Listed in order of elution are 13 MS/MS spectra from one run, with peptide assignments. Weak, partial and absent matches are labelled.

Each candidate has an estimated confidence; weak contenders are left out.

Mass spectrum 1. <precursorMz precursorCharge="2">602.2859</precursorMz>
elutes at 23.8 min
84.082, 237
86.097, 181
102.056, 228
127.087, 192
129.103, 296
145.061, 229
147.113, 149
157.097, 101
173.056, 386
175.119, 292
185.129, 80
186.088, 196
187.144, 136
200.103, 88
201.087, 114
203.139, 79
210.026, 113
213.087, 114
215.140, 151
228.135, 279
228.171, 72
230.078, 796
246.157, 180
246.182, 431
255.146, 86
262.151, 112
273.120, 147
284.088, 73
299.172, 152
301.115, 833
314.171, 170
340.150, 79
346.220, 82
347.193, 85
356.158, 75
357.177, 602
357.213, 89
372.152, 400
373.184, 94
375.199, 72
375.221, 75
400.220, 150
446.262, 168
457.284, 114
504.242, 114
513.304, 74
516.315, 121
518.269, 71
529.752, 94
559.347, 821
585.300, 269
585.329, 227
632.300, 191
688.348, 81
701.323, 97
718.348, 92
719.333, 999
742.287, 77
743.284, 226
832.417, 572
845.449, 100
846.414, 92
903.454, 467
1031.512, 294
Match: (carb)-EGAALSQEEAR
Probability correct: 0.90
Calculated mass: 1202.5527 Da
Species: Candidatus Nitrospira
Assignments:
y1	175.119
y2	246.157
y3	375.199
y4	504.242
y5	632.300
y6	719.333
y7	832.417
y8	903.454
y10	1031.512
b1	173.056
b2	230.078
b3	301.115
b4	372.152
y6-H2O	701.323
a1	145.061
a3	273.120
internal AL	185.129
internal GAA	200.103
internal EA	201.087
internal ALSQ	400.220
imm(L/I)	86.097
imm(E)	102.056

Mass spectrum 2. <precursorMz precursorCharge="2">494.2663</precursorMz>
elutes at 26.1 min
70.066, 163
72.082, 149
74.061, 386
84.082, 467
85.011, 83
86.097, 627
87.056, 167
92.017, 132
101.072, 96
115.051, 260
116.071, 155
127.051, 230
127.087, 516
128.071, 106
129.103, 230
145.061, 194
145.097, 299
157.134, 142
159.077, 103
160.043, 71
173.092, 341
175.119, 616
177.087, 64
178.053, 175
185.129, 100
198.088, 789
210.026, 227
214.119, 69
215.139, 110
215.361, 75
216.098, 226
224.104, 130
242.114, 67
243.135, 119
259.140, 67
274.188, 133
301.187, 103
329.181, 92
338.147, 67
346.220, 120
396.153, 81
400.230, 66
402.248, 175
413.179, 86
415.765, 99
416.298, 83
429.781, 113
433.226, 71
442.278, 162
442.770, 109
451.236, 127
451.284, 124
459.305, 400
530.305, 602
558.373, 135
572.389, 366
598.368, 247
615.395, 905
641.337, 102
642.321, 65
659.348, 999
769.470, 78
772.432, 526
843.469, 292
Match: (carb)-TALEQQVR
Probability correct: 0.90
Calculated mass: 986.5145 Da
Species: Candidatus Nitrospira
Assignments:
y1	175.119
y2	274.188
y3	402.248
y4	530.305
y5	659.348
y6	772.432
y7	843.469
b1	145.061
b2	216.098
b3	329.181
y5-H2O	641.337
y5-NH3	642.321
b2-H2O	198.088
a3	301.187
imm(V)	72.082
imm(T)	74.061
imm(L/I)	86.097
imm(Q)	101.072

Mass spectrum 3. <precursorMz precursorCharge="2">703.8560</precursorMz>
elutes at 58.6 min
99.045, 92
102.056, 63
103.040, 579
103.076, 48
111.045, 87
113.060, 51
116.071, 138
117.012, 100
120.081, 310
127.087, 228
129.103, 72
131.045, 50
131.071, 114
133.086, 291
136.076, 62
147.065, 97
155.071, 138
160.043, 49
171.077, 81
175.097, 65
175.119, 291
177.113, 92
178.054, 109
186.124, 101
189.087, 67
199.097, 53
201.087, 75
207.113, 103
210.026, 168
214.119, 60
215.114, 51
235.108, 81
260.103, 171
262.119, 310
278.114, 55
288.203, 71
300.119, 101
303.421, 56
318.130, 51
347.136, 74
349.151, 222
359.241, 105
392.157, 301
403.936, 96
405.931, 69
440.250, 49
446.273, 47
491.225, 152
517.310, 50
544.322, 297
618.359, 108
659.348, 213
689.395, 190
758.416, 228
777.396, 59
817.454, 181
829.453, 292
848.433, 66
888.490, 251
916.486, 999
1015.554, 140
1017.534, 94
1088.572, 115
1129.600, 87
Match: TSEAEAQATASAIR selected as M+1
Probability correct: 0.99
Calculated mass: 1404.6845 Da
Species: Candidatus Nitrospira
Assignments:
y1	175.119
y2	288.203
y3	359.241
y4	446.273
y5	517.310
y6	618.359
y7	689.395
y8	817.454
y9	888.490
y10	1017.534
y11	1088.572
b2	189.087
b3	318.130
b2-H2O	171.077
b3-H2O	300.119
imm(E)	102.056

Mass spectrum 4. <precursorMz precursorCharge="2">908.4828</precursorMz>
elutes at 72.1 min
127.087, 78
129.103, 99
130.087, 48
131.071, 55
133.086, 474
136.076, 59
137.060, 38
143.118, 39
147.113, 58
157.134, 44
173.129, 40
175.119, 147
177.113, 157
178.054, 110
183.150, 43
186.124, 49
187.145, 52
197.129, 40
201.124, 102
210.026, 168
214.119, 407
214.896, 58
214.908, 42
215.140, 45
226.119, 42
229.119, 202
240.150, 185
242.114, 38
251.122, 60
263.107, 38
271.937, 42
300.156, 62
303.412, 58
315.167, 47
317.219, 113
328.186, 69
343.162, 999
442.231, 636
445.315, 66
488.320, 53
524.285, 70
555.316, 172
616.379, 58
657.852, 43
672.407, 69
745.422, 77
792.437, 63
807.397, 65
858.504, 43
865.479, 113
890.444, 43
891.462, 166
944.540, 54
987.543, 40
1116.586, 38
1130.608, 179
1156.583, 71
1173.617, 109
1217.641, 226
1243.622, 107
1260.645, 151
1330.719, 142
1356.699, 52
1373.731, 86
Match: SAVEVISGEELEQKGIK
Probability correct: 0.85
Calculated mass: 1814.9626 Da
Species: Candidatus Nitrospira
Cleavage: one end was not made by the enzyme
Assignments:
y1	147.113
y3	317.219
y4	445.315
y8	944.540
y10	1130.608
y11	1217.641
y12	1330.719
y1-H2O	129.103
y1-NH3	130.087

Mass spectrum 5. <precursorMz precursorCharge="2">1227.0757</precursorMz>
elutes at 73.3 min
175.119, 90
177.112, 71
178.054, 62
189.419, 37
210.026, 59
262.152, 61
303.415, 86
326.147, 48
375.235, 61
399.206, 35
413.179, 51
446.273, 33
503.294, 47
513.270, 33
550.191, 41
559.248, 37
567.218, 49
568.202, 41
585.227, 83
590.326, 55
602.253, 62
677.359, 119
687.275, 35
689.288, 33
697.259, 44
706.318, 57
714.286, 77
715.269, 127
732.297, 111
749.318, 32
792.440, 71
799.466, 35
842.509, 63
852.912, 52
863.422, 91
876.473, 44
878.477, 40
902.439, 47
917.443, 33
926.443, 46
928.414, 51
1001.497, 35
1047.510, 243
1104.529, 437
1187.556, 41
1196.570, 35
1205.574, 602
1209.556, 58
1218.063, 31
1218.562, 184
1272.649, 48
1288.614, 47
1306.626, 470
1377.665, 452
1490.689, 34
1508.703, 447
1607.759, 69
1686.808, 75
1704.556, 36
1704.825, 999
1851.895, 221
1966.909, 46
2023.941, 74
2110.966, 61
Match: K(carb)GNSGDFPVMATTGPSGESSGALSR
Probability correct: 0.80
Competing matches: (carb)-KGNSGDFPVMATTGPSGESSGALSR, 0.05
Localization is not certain.
Species: Candidatus Nitrospira
Assignments under the best match:
y1	175.119
y2	262.152
y3	375.235
y4	446.273
y5	503.294
y6	590.326
y7	677.359
y9	863.422
y11	1047.510
y12	1104.529
y13	1205.574
y14	1306.626
y15	1377.665
y16	1508.703
y17	1607.759
y18	1704.825
y18^2+	852.912
y19	1851.895
y19^2+	926.443
y20	1966.909
y21	2023.941
y22	2110.966
b6	602.253
b7	749.318
y13-H2O	1187.556
y14-H2O	1288.614
y16-H2O	1490.689
y18-H2O	1686.808
y19-H2O^2+	917.443
b3-NH3	326.147
b4-NH3	413.179
b6-NH3	585.227
b7-NH3	732.297
b9-NH3	928.414
p-H2O^2+	1218.063
p-NH3^2+	1218.562
internal PVMA	399.206

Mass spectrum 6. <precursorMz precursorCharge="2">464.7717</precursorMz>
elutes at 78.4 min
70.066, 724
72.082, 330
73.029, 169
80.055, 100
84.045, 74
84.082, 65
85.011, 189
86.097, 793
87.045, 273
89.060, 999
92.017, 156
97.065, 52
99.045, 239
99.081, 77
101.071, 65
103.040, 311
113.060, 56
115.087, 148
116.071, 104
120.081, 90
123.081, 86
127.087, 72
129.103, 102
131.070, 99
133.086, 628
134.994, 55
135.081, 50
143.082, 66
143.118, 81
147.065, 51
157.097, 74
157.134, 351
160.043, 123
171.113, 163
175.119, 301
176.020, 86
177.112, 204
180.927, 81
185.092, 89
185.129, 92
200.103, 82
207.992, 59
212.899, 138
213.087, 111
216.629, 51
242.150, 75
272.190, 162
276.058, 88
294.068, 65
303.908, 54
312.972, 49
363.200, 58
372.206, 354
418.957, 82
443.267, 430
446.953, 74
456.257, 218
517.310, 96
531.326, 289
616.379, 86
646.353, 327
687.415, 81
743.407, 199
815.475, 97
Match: ALPDGSLVR selected as M+1
Probability correct: 0.95
Calculated mass: 926.5185 Da
Species: Candidatus Nitrospira
Assignments:
y1	175.119
y5	531.326
y6	646.353
y7	743.407
y7^2+	372.206
b2	185.129
y7-H2O^2+	363.200
a2	157.134
imm(P)	70.066
imm(V)	72.082
imm(L/I)	86.097

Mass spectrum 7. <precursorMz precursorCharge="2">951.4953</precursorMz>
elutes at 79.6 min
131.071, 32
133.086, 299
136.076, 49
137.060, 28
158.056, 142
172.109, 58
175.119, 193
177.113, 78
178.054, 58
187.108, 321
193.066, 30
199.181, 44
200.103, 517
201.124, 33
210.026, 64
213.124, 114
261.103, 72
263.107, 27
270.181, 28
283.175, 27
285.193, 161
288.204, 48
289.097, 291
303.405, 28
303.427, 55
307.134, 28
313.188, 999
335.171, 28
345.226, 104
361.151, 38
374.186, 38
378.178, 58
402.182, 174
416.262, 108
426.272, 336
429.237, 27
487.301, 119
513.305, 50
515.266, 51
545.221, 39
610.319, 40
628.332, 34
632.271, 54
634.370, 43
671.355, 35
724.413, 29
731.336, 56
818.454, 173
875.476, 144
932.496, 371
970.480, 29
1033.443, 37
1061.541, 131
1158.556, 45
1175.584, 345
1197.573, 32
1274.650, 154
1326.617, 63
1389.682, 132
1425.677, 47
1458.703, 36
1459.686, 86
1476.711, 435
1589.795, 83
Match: (carb)-GVLISDVNEGGPSFAAGIR
Probability correct: 0.85
Calculated mass: 1900.9643 Da
Species: Candidatus Nitrospira
Assignments:
y1	175.119
y2	288.204
y3	345.226
y4	416.262
y5	487.301
y6	634.370
y8	818.454
y9	875.476
y10	932.496
y11	1061.541
y12	1175.584
y13	1274.650
y14	1389.682
y15	1476.711
y16	1589.795
b2	200.103
b3	313.188
b4	426.272
b5	513.305
b6	628.332
b9	970.480
y9-H2O^2+	429.237
y12-NH3	1158.556
y15-H2O	1458.703
y15-NH3	1459.686
b6-H2O	610.319
a2	172.109
a3	285.193
internal IS	201.124

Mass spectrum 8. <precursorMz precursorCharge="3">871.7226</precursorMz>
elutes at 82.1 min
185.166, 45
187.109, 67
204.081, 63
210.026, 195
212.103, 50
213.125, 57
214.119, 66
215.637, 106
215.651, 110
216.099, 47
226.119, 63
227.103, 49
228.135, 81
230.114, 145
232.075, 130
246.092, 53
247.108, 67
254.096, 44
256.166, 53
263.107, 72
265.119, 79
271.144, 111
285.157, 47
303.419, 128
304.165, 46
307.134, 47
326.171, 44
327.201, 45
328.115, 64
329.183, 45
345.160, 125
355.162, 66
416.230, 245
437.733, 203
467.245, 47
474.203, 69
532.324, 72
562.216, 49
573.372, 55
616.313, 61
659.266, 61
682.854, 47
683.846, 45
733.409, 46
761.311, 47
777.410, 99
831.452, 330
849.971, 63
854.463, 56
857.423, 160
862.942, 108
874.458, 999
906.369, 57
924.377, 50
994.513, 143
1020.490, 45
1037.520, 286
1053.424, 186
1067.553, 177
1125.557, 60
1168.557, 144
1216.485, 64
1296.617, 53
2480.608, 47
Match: C(cam)AIEGETYEYTQMYPGMAK(carb)TAR
Probability correct: 0.90
Calculated mass: 2612.1345 Da
Species: Candidatus Nitrospira
Assignments:
y7	777.410
y8	874.458
y8^2+	437.733
y9	1037.520
y10	1168.557
y11	1296.617
b2	232.075
b3	345.160
b4	474.203
b7	761.311
b8	924.377
b9	1053.424
b10	1216.485
y9-NH3	1020.490
b8-H2O	906.369
a2	204.081
internal TQ-H2O	212.103
internal TQ	230.114
internal TY-H2O	247.108
internal TY	265.119

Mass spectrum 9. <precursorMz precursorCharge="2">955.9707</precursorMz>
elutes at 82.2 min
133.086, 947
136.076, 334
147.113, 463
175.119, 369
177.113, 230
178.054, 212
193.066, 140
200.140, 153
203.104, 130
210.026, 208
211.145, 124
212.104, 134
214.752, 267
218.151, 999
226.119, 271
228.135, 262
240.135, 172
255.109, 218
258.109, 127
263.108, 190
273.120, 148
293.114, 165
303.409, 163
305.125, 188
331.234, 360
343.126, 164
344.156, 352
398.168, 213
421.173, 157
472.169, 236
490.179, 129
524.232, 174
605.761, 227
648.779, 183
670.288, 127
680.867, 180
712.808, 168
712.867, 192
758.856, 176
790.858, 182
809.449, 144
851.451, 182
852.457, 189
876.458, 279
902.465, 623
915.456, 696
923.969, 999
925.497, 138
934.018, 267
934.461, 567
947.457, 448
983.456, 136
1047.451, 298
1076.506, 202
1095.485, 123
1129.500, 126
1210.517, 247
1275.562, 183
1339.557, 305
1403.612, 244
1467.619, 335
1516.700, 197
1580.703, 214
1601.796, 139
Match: (carb)-TLNDM(ox)RQEYEQLIAK
Probability correct: 0.80
Assignments:
y1	147.113
y2	218.151
y3	331.234
y11^2+	712.867
b8	1047.451
b8^2+	524.232
b9	1210.517
b9^2+	605.761
b10	1339.557
b10^2+	670.288
b11	1467.619
b12	1580.703
b12^2+	790.858
y2-H2O	200.140
y11-CH4SO^2+	680.867
b2-H2O	240.135
b8-CH4SO	983.456
b10-CH4SO	1275.562
b11-CH4SO	1403.612
b12-CH4SO	1516.700
p-CH4SO^2+	923.969
p-NH3^2+	947.457
internal QEY	421.173
imm(Y)	136.076

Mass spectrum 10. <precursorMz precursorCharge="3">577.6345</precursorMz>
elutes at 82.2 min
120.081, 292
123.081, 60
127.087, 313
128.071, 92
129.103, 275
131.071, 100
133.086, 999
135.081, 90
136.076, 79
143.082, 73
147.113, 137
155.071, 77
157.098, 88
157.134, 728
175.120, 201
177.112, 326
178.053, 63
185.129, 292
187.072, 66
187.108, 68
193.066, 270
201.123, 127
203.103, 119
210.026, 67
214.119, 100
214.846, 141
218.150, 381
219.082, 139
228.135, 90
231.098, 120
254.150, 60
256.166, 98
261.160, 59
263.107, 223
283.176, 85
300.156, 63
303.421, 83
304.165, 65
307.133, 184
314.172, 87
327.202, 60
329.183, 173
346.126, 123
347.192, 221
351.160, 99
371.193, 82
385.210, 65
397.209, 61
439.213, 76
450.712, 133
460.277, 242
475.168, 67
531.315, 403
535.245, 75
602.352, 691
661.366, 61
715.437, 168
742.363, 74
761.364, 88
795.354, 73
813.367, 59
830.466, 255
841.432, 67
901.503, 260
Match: ALTEDEK(carb)ADLAAIEAK
Probability correct: 0.90
Calculated mass: 1729.8734 Da
Species: Candidatus Nitrospira
Assignments:
y1	147.113
y2	218.150
y3	347.192
y4	460.277
y5	531.315
y6	602.352
y7	715.437
y8	830.466
y9	901.503
b2	185.129
y1-H2O	129.103
y2-NH3	201.123
y3-H2O	329.183
b4-H2O	397.209
b7-NH3	813.367
a2	157.134
internal LAA	256.166
internal ADL	300.156
internal AIE	314.172
internal TED	346.126
internal ADLA	371.193
internal AAIE	385.210
internal TEDE	475.168

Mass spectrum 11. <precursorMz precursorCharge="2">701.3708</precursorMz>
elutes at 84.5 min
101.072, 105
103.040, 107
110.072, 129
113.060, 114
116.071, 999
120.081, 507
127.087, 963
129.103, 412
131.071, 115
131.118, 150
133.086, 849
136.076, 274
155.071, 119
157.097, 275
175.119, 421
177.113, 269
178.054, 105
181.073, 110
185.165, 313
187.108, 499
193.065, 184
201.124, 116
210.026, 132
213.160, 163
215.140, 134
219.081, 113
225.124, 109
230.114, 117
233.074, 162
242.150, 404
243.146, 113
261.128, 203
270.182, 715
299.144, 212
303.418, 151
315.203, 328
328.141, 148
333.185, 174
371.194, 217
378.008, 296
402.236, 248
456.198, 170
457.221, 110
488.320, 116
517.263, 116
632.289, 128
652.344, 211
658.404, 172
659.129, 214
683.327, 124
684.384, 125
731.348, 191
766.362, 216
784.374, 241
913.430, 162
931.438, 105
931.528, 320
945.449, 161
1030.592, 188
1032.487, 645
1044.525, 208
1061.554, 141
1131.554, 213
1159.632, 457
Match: GVLVSDVVDDSPAK selected as M+1
Probability correct: 0.99
Calculated mass: 1399.7195 Da
Species: Candidatus Nitrospira
Assignments:
y3	315.203
y4	402.236
y5	517.263
y6	632.289
y9	945.449
y10	1032.487
y11	1131.554
b2	157.097
b3	270.182
y2-NH3	201.124
a2	129.103

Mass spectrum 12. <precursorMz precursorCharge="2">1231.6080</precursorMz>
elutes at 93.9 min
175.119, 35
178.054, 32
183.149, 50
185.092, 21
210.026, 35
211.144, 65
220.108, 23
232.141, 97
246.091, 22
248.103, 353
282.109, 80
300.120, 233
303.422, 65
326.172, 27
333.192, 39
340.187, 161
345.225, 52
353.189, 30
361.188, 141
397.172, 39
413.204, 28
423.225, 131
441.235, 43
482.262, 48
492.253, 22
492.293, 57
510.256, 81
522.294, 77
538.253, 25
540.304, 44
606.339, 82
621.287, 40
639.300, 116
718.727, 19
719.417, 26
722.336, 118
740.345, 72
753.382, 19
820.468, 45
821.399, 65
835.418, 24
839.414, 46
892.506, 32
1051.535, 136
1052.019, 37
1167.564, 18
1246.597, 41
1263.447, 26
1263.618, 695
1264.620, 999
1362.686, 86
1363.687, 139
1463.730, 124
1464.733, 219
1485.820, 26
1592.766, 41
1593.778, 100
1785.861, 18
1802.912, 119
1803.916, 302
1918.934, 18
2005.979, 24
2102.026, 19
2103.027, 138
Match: (carb)-GFLPSDPLETVPDC(cam)ATLNFLGR
Probability correct: 0.90
Calculated mass: 2461.1948 Da
Species: Candidatus Nitrospira
Assignments:
y1	175.119
y2	232.141
y3	345.225
y4	492.293
y5	606.339
y6	719.417
y7	820.468
y9	1051.535
y11	1263.618
y12	1362.686
y13	1463.730
y14	1592.766
y16	1802.912
y19	2102.026
b2	248.103
b3	361.188
y11-NH3	1246.597
a2	220.108
a3	333.192
internal PSD-H2O	282.109
internal PSD	300.120
internal DPL	326.172
internal PLE	340.187
internal PSDP	397.172
internal LPSD	413.204
internal PLET	441.235
internal PSDPL	510.256
internal PLETV	540.304
internal PSDPLE	639.300
y11 M+1	1264.620
y12 M+1	1363.687
y13 M+1	1464.733

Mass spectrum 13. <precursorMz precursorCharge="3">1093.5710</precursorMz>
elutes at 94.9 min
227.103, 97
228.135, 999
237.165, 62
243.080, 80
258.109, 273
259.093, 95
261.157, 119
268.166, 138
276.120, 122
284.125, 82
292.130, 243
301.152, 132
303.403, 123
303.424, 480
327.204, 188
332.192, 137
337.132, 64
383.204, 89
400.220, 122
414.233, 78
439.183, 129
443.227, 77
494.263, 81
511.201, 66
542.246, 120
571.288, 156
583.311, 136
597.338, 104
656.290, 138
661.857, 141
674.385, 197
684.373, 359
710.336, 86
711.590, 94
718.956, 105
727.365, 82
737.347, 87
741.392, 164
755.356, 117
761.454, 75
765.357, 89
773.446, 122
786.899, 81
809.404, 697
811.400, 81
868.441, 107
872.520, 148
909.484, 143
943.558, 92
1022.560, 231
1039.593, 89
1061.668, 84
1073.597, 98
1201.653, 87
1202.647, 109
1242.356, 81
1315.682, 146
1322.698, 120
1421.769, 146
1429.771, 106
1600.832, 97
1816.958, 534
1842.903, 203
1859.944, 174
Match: VTDPEPAVPESVDGAVITALNEEAVVSAALANK selected as M+2
Probability correct: 0.90
Calculated mass: 3275.6773 Da
Species: Candidatus Nitrospira
Assignments:
y2	261.157
y3	332.192
y7	674.385
y8	773.446
y9	872.520
y10	943.558
y12	1201.653
y13	1315.682
b5	542.246
b7	710.336
b8	809.404
y15-H2O^2+	741.392
internal GAV	228.135
internal PAV	268.166
internal AALA	327.204
internal TALN	400.220
internal DPEP	439.183
internal PEPAV	494.263
y12 M+1	1202.647

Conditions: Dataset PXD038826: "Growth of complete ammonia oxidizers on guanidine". Biological source: Candidatus Nitrospira inopinata. For digestion, trypsin was used. Spectra were recorded on Q Exactive HF using HCD fragmentation.